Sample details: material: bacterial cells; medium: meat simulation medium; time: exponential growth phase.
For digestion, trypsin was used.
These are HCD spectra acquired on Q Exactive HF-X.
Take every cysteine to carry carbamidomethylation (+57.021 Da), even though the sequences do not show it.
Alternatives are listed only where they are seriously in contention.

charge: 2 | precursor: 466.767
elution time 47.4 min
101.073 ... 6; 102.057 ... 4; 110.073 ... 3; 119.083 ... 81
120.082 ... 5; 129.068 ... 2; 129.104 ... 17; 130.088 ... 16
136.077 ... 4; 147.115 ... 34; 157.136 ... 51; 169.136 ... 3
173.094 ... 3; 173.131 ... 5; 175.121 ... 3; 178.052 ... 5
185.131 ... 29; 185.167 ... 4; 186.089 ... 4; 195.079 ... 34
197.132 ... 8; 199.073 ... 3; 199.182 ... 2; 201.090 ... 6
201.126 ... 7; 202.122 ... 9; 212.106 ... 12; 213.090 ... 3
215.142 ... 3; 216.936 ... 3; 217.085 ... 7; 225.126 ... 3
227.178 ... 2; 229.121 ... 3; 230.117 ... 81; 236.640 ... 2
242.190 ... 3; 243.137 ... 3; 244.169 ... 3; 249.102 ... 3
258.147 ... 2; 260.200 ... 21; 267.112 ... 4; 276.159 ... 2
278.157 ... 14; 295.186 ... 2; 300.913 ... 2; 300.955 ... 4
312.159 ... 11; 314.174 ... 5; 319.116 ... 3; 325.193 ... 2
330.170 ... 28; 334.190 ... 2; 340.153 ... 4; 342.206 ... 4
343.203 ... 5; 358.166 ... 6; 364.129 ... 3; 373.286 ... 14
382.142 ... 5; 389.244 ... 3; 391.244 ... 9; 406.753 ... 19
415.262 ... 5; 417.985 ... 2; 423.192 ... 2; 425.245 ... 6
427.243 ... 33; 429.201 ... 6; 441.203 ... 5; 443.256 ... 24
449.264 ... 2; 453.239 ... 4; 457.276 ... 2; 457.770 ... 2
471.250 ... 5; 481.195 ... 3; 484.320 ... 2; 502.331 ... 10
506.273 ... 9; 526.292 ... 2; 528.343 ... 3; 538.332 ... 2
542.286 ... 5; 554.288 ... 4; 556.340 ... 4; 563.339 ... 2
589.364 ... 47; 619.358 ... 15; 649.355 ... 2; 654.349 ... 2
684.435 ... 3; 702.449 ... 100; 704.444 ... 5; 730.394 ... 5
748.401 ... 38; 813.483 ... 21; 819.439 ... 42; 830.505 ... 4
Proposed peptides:
* LAEIDLMK | firm
Modified residues: none
Chemical formula: C41H73N9O13S
Calculated mass: 931.5049 Da
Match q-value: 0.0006
Source protein: DNA replication and repair protein RecF (recF, A0A2R8A4S7)
Protein positions: 297-304
Order not shown by the fragments: none
Ion assignments: imm E at 102.057 | y1-H2O at 129.104 | y1-NH3 at 130.088 | y1 at 147.115 | a2 at 157.136 | b2 at 185.131 | y2 at 278.157 | b3 at 314.174 | internal EID-H2O at 340.153 | internal IDL at 342.206 | internal EID at 358.166 | y3 at 391.244 | internal AEID at 429.201 | internal EIDL at 471.250 | y4 at 506.273 | b5 at 542.286 | y5 at 619.358 | y6-H2O at 730.394 | y6 at 748.401 | y7 at 819.439
Likely interfering peptide: TQLSELLK/2 at m/z 466.28, with b2 at 230.117 | y2 at 260.200 | b3 at 343.203 | y3 at 373.286 | y4 at 502.331 | y5 at 589.364 | y6 at 702.449 | y7 at 830.505